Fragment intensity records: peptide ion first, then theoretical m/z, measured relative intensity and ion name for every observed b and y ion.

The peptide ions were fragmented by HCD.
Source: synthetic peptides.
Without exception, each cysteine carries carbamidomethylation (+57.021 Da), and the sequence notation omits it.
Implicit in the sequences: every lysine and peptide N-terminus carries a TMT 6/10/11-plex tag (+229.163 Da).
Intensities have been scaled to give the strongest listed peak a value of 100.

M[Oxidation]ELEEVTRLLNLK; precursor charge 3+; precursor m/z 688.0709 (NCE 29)
376.28	100	y1
377.21	10	b1
489.36	34	y2
506.25	17	b2
593.40	99	y8++
603.40	44	y3
617.32	31	b8++
657.92	79	y9++
716.49	27	y4
722.44	23	y10++
748.37	32	b4
778.98	60	y11++
787.43	13	b11++
829.57	27	y5
843.50	61	y12++
877.42	38	b5
976.49	18	b6

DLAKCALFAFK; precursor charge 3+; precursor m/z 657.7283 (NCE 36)
345.20	100	b1
376.28	25	y1
443.79	5	b4++
458.28	6	b2
523.34	21	y2
523.81	8	b5++
529.32	6	b3
559.33	22	b6++
594.38	26	y3
615.87	24	b7++
689.40	20	b8++
721.93	5	y8++
724.92	16	b9++
741.45	31	y4
757.45	6	y9++
798.45	7	b10++
813.99	85	y10++
854.53	11	y5
925.57	8	y6
1046.61	2	b5
1085.60	7	y7
1117.64	2	b6
1230.73	2	b7
1377.80	1	b8

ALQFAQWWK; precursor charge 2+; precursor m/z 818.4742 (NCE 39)
301.21	100	b1
376.28	90	y1
414.29	74	b2
542.35	94	b3
562.36	82	y2
689.42	52	b4
748.43	52	y3
760.46	46	b5
876.49	22	y4
888.51	63	b6
947.53	24	y5
1074.59	15	b7
1094.60	16	y6
1222.66	8	y7
1260.67	4	b8
1335.74	7	y8

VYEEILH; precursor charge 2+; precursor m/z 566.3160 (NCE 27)
156.08	100	y1
269.16	23	y2
329.24	4	b1
382.24	2	y3
511.29	1	y4
621.34	5	b3
750.39	28	b4
803.39	2	y6
863.47	52	b5
976.56	72	b6

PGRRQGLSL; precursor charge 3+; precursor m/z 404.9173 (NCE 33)
132.10	91	y1
219.13	100	y2
270.68	11	b3++
348.73	29	b4++
384.24	6	b2
441.27	17	b6++
443.76	3	y8++
497.81	17	b7++
517.30	3	y5
541.33	14	b8++
673.40	6	y6

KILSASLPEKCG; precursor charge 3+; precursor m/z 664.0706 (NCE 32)
294.22	7	b1++
350.76	20	b2++
407.30	27	b3++
410.22	33	y5++
450.82	27	b4++
486.34	33	b5++
529.85	100	b6++
586.39	47	b7++
593.33	20	y3
722.37	7	y4
819.42	87	y5
1058.70	13	b6

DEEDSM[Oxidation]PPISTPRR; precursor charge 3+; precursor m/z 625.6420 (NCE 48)
175.12	52	y1
214.64	3	y3++
265.16	2	y4++
345.20	25	b1
365.22	1	y6++
413.75	13	y7++
428.27	7	y3
462.27	7	y8++
474.24	32	b2
529.32	3	y4
603.28	35	b3
616.35	10	y5
718.31	100	b4
729.44	4	y6
805.34	40	b5
826.49	10	y7
923.54	3	y8
952.38	2	b6

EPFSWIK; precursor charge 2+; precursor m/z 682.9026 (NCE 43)
359.21	100	b1
376.28	74	y1
456.27	13	b2
489.36	39	y2
603.33	14	b3
675.44	17	y3
690.37	21	b4
762.47	22	y4
876.45	11	b5
909.54	7	y5
989.53	4	b6
1006.59	26	y6